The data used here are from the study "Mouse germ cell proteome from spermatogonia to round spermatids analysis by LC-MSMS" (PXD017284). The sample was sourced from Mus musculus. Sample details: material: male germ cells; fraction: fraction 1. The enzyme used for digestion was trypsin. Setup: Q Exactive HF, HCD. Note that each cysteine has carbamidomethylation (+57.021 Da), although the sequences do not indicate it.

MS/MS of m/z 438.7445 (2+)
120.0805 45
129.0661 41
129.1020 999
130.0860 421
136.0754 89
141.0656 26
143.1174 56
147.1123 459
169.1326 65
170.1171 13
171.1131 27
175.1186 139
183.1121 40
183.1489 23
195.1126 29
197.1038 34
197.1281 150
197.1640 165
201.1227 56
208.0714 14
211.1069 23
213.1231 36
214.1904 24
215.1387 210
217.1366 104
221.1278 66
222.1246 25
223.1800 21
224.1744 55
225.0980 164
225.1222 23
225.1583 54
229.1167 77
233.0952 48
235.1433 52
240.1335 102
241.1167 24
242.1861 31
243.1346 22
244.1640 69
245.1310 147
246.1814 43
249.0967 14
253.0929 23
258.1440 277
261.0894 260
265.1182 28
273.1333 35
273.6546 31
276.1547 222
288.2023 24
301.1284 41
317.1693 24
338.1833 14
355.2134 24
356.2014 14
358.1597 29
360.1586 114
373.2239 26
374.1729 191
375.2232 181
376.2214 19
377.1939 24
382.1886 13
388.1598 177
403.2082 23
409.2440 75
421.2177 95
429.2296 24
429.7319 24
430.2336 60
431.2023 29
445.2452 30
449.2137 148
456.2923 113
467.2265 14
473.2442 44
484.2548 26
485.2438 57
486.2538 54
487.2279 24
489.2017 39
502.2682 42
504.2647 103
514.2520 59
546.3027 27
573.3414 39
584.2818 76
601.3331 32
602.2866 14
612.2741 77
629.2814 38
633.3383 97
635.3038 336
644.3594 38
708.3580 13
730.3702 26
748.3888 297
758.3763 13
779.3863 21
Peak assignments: 147.1123 (y1 +K) | 276.1547 (y2 +E) | 375.2232 (y3 +V) | 504.2647 (y4 +E) | 635.3038 (y5 +M) | 748.3888 (y6 +L) | 242.1861 (b2 +KL) | 373.2239 (b3 +M) | 502.2682 (b4 +E) | 601.3331 (b5 +V) | 730.3702 (b6 +E) | 129.1020 (y1-H2O) | 130.0860 (y1-NH3) | 258.1440 (y2-H2O) | 486.2538 (y4-H2O) | 224.1744 (b2-H2O) | 225.1583 (b2-NH3) | 355.2134 (b3-H2O) | 356.2014 (b3-NH3) | 484.2548 (b4-H2O) | 485.2438 (b4-NH3) | 214.1904 (a2) | 573.3414 (a5) | 430.2336 (p-NH3^2) | 358.1597 (internal-EVE) | 360.1586 (internal-MEV) | 374.1729 (internal-LME) | 473.2442 (internal-LMEV) | 489.2017 (internal-MEVE)
Best hit: KLMEVEK
Chance of being right: 0.99
Molecular formula: C38H69N9O12S | Calculated monoisotopic mass: 875.4786 Da | Explained intensity: 51% | Backbone bonds with an ion: 6 of 6 | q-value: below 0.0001 | From protein: Nucleoprotein TPR (Tpr, F6ZDS4) | Location: 1081-1087 | Order not fixed by the main ion series: none